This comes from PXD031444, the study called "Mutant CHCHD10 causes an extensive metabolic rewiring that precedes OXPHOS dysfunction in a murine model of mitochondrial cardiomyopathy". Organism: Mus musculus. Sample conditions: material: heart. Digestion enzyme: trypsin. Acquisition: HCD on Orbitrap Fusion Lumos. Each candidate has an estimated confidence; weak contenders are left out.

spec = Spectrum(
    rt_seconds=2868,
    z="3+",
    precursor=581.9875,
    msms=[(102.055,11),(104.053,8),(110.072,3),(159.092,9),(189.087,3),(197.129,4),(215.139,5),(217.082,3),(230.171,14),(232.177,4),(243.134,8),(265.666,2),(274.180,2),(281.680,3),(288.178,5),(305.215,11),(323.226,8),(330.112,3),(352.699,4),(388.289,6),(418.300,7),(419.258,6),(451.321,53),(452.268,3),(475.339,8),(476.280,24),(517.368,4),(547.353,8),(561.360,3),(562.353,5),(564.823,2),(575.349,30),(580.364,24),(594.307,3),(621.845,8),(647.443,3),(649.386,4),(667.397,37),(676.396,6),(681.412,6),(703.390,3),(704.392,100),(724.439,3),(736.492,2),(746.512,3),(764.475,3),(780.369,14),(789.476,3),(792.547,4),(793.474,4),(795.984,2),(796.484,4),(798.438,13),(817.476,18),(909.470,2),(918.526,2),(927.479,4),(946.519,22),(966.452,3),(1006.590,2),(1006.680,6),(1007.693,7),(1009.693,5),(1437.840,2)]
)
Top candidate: (tmtpro)-NGVEIEMSEK(tmtpro) (confidence 99%)
Mods: a TMTpro tag on the N-terminus and a TMTpro tag on K10
Formula: C62[13C]14H128N14[15N]4O25S
Monoisotopic mass: 1742.9370 Da
Intensity explained: 70%
Backbone bonds with an ion: 9 of 9
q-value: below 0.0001
Source protein: Titin (Ttn, A2ASS6)
Species: Mus musculus
Precursor neutral mass: 1742.941 Da
Assignments: {"704.39": "b4", "451.32": "y1", "667.40": "y3", "575.35": "b3", "580.36": "y2", "476.28": "b2", "946.52": "b6", "817.48": "b5", "798.44": "y4", "102.06": "imm(E)", "305.22": "whole tag", "243.13": "EI internal", "104.05": "imm(M)", "547.35": "a3", "676.40": "a4", "419.26": "b1", "562.35": "y2-H2O", "215.14": "EI-CO internal", "927.48": "y5", "649.39": "y3-H2O", "189.09": "SE-CO internal", "281.68": "y2-H2O 2+", "789.48": "a5", "217.08": "SE internal", "918.53": "a6", "909.47": "y5-H2O"}